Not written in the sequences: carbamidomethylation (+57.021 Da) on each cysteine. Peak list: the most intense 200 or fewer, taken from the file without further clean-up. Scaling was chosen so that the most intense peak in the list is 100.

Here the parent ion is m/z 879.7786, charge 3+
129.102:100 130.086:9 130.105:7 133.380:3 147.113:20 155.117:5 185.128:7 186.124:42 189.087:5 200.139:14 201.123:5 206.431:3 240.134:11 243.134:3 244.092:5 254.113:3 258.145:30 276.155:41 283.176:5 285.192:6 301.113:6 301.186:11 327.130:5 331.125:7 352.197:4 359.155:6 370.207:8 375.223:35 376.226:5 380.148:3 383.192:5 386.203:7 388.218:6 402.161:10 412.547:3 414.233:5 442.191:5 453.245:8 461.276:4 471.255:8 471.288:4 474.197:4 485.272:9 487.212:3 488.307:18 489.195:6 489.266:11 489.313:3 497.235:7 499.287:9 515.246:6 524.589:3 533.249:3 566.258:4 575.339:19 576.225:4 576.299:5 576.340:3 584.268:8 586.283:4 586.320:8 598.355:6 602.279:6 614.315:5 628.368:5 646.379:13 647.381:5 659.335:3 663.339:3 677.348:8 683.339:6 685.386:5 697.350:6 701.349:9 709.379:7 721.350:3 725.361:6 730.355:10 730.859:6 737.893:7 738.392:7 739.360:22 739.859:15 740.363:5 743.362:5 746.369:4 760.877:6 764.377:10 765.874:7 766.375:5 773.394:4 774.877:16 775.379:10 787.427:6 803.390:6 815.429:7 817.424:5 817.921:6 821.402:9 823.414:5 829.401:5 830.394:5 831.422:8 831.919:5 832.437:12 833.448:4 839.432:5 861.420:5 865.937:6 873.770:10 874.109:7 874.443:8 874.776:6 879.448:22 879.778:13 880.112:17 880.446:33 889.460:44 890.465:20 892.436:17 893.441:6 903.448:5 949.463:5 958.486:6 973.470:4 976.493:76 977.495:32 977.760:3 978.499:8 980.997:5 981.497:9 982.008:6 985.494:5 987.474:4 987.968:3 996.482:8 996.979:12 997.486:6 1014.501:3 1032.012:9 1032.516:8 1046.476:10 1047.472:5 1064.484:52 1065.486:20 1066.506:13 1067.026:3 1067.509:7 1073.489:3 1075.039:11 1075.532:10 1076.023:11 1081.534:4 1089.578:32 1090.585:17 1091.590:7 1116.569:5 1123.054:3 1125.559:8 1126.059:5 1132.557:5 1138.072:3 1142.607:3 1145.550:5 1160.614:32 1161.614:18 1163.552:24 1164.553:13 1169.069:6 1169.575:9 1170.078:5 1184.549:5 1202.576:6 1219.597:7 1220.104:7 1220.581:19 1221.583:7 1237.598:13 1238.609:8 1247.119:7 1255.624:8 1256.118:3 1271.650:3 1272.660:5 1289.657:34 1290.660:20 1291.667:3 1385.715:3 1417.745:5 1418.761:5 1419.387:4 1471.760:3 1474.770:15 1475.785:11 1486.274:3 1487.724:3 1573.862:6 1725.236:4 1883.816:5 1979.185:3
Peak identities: 147.113 -> y1+ +K, 276.155 -> y2+ +E, 375.223 -> y3+ +V, 488.307 -> y4+ +L, 575.339 -> y5+ +S, 646.379 -> y6+ +A, 832.437 -> y8+ +GE, 889.460 -> y9+ +G, 976.493 -> y10+ +S, 1089.578 -> y11+ +L, 1160.614 -> y12+ +A, 1289.657 -> y13+ +E, 1417.745 -> y14+ +K, 709.379 -> y14++, 1474.770 -> y15+ +G, 737.893 -> y15++, 787.427 -> y16++ +V, 980.997 -> y21++, 1075.039 -> y23++ +ST, 1125.559 -> y24++ +T, 1169.069 -> y25++ +S, 1219.597 -> y26++ +T, 200.139 -> b2+ +KA, 301.186 -> b3+ +T, 388.218 -> b4+ +S, 489.266 -> b5+ +T, 576.299 -> b6+ +S, 677.348 -> b7+ +T, 764.377 -> b8+ +S, 821.402 -> b9+ +G, 892.436 -> b10+ +A, 949.463 -> b11+ +G, 1064.484 -> b12+ +D, 1163.552 -> b13+ +V, 1220.581 -> b14+ +G, 739.360 -> b16++ +KE, 774.877 -> b17++ +A, 831.422 -> b18++ +L, 903.448 -> b20++ +SG, 996.482 -> b22++ +GE, 129.102 -> y1-H2O+, 130.086 -> y1-NH3+, 258.145 -> y2-H2O+, 628.368 -> y6-H2O+, 958.486 -> y10-H2O+, 1142.607 -> y12-H2O+, 1271.650 -> y13-H2O+, 283.176 -> b3-H2O+, 370.207 -> b4-H2O+, 471.255 -> b5-H2O+, 659.335 -> b7-H2O+, 746.369 -> b8-H2O+, 803.390 -> b9-H2O+, 1046.476 -> b12-H2O+, 1145.550 -> b13-H2O+, 1202.576 -> b14-H2O+, 602.279 -> b14-NH3++, 730.355 -> b16-H2O++, 765.874 -> b17-H2O++, 865.937 -> b19-H2O++, 987.474 -> b22-H2O++, 1066.506 -> b24-H2O++, 1123.054 -> b25-H2O++, 1237.598 -> b27-NH3++, 873.770 -> precursor-H2O+++, 879.778 -> precursor+++, 185.128 -> int(AL), 186.124 -> int(GK), 189.087 -> int(TS), 201.123 -> int(LS), 244.092 -> int(AGD), 285.192 -> int(VGK), 301.113 -> int(GAGD), 331.125 -> int(SGGE), 386.203 -> int(GKEA), 414.233 -> int(VGKE), 130.105 -> y1-H2O+ 13C, 376.226 -> y3+ 13C, 489.313 -> y4+ 13C, 576.340 -> y5+ 13C, 647.381 -> y6+ 13C, 730.859 -> b16-H2O++ 13C, 738.392 -> y15++ 13C, 739.859 -> b16++ 13C, 740.363 -> b16++ 13C2, 766.375 -> b17-H2O++ 13C, 775.379 -> b17++ 13C, 831.919 -> b18++ 13C, 833.448 -> y8+ 13C, 874.109 -> precursor-H2O+++ 13C, 874.443 -> precursor-H2O+++ 13C2, 874.776 -> precursor-H2O+++ 13C3, 880.112 -> precursor+++ 13C, 880.446 -> precursor+++ 13C2, 890.465 -> y9+ 13C, 893.441 -> b10+ 13C, 977.495 -> y10+ 13C, 978.499 -> y10+ 13C2, 981.497 -> y21++ 13C, 987.968 -> b22-H2O++ 13C, 996.979 -> b22++ 13C, 997.486 -> b22++ 13C2, 1047.472 -> b12-H2O+ 13C, 1065.486 -> b12+ 13C, 1075.532 -> y23++ 13C, 1090.585 -> y11+ 13C, 1091.590 -> y11+ 13C2, 1126.059 -> y24++ 13C, 1161.614 -> y12+ 13C, 1164.553 -> b13+ 13C, 1169.575 -> y25++ 13C, 1170.078 -> y25++ 13C2, 1220.104 -> y26++ 13C, 1221.583 -> b14+ 13C, 1290.660 -> y13+ 13C, 1291.667 -> y13+ 13C2, 1475.785 -> y15+ 13C
Match: KATSTSTSGAGDVGKEALSGGEASLVEK
Assignment confidence: almost certain, 99%
Mods: none
Precursor error: -0.0 ppm
Explained intensity: 77%
Backbone bonds with an ion: 25 of 27
Protein match: MAP7 domain-containing protein 2 (MAP7D2, Q96T17)
Residues: 228-255
Order not fixed by the main ion series: K1-A2, G21-E22

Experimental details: Source organism: Homo sapiens. Sample details: clinical group: histologically normal; time: fetal; material: ovary; extract: basic reversed-phase peptide fractionation; method: basic reversed-phase fractionation, LTQ Orbitrap Elite; fraction: 19. Proteins were subjected to digestion with trypsin. Fragmentation method: HCD.